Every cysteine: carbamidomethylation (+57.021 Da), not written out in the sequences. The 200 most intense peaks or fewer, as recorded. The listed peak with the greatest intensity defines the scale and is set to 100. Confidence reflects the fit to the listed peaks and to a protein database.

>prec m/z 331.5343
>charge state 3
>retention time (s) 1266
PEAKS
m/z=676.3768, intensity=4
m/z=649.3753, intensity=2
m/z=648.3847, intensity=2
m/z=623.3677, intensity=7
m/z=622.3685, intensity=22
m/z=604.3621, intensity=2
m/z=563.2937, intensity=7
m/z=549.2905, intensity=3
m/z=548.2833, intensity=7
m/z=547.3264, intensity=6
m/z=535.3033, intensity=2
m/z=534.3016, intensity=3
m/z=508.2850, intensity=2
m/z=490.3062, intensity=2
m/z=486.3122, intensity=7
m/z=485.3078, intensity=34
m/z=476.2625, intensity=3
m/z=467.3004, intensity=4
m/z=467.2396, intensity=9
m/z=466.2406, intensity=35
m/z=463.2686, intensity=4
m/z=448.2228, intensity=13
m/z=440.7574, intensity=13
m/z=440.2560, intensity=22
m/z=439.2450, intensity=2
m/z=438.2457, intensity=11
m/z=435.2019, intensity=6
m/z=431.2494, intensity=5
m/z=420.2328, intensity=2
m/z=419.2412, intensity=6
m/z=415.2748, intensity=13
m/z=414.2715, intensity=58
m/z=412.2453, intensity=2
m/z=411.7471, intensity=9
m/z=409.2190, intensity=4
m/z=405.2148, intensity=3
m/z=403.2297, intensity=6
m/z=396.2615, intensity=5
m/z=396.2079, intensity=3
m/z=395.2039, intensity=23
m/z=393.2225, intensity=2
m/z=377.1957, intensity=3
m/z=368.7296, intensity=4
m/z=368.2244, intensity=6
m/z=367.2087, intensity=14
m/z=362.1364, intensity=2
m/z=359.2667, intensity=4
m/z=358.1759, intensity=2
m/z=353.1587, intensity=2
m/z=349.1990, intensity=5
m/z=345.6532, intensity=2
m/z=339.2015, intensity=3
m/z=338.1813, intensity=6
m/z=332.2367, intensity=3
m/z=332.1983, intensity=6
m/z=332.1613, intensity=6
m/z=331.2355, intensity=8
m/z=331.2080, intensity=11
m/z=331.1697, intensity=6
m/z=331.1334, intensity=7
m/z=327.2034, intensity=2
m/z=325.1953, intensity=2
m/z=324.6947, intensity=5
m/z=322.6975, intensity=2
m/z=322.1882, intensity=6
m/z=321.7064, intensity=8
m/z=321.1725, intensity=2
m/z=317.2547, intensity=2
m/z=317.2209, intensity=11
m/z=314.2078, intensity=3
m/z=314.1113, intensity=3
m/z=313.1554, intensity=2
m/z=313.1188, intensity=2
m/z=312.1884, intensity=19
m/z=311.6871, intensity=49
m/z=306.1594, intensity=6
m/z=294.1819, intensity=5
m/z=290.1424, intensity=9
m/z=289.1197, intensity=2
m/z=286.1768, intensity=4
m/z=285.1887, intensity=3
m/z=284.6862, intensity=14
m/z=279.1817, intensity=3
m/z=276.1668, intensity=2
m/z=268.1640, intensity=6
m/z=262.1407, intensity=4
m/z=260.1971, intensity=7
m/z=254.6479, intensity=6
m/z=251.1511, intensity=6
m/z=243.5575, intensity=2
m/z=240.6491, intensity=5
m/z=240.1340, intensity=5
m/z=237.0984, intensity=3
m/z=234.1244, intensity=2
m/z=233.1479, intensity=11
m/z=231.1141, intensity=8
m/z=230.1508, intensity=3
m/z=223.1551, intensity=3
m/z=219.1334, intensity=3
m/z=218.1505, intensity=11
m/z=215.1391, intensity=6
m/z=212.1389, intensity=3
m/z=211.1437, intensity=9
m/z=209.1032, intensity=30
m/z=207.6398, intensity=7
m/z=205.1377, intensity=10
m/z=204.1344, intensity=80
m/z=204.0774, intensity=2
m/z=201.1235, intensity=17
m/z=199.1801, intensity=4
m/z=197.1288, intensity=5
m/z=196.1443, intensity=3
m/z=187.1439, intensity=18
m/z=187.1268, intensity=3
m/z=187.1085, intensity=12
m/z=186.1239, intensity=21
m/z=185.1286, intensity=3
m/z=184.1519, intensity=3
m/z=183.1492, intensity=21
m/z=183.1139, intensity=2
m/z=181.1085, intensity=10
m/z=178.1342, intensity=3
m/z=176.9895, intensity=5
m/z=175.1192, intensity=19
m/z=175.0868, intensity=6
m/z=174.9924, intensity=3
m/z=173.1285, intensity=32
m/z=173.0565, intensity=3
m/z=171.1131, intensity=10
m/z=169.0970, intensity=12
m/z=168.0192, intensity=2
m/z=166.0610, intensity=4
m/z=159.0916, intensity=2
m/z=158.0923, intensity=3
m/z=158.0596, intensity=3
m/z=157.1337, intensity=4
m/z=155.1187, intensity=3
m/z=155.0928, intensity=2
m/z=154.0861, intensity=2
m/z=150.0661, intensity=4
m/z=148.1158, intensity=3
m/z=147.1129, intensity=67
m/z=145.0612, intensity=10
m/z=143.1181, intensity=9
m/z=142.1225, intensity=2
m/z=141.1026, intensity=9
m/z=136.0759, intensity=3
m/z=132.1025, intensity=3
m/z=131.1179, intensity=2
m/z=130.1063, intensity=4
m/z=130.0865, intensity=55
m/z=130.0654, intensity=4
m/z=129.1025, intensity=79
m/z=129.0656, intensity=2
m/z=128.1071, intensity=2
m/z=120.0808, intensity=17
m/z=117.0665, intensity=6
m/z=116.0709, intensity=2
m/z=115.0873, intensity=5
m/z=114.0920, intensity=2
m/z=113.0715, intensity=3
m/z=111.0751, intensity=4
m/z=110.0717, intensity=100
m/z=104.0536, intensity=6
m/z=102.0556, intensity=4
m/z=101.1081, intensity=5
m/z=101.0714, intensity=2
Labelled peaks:
* 147.1129 = y1
* 204.1344 = y2
* 317.2209 = y3
* 414.2715 = y4
* 207.6398 = y4++
* 485.3078 = y5
* 622.3685 = y6
* 311.6871 = y6++
* 411.7471 = y8++
* 440.2560 = y9++
* 171.1131 = b2
* 508.2850 = b5
* 254.6479 = b5++
* 676.3768 = b7
* 129.1025 = y1-H2O
* 130.0865 = y1-NH3
* 186.1239 = y2-H2O
* 187.1085 = y2-NH3
* 396.2615 = y4-H2O
* 403.2297 = y8-NH3++
* 431.2494 = y9-H2O++
* 240.1340 = b3-H2O
* 143.1181 = a2
* 230.1508 = a3
* 648.3847 = a7
* 117.0665 = internal GS-CO
* 141.1026 = internal AP-CO
* 145.0612 = internal GS
* 169.0970 = internal AP
* 173.1285 = internal SI-CO
* 181.1085 = internal HA-CO
* 183.1139 = internal SI-H2O
* 183.1492 = internal PI-CO
* 201.1235 = internal SI
* 209.1032 = internal HA
* 211.1437 = internal PI
* 223.1551 = internal IH-CO
* 251.1511 = internal IH
* 268.1640 = internal PIG
* 322.1882 = internal IHA
* 338.1813 = internal SIH
* 339.2015 = internal APIG
* 395.2039 = internal GSIH
* 409.2190 = internal SIHA
* 419.2412 = internal IHAP
* 101.1081 = K immonium
* 110.0717 = H immonium
* 111.0751 = H immonium isotope
* 130.1063 = y1-H2O isotope
* 148.1158 = y1 isotope
* 184.1519 = internal PI-CO isotope
* 187.1268 = y2-H2O isotope
* 205.1377 = y2 isotope
* 312.1884 = y6++ isotope
* 396.2079 = internal GSIH isotope
* 412.2453 = y8++ isotope
* 415.2748 = y4 isotope
* 440.7574 = y9++ isotope
* 486.3122 = y5 isotope
* 623.3677 = y6 isotope
Suggested sequence: LGSIHAPIGK
Posterior probability: 99%
Mods: none
Calculated monoisotopic mass: 991.5815 Da
Explained intensity: 65%
Bonds covered: 8 of 9
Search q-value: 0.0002
Order not fixed by the main ion series: S3-I4

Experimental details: Peptides were produced with trypsin as the protease. MS/MS on Q Exactive HF, fragmentation by HCD.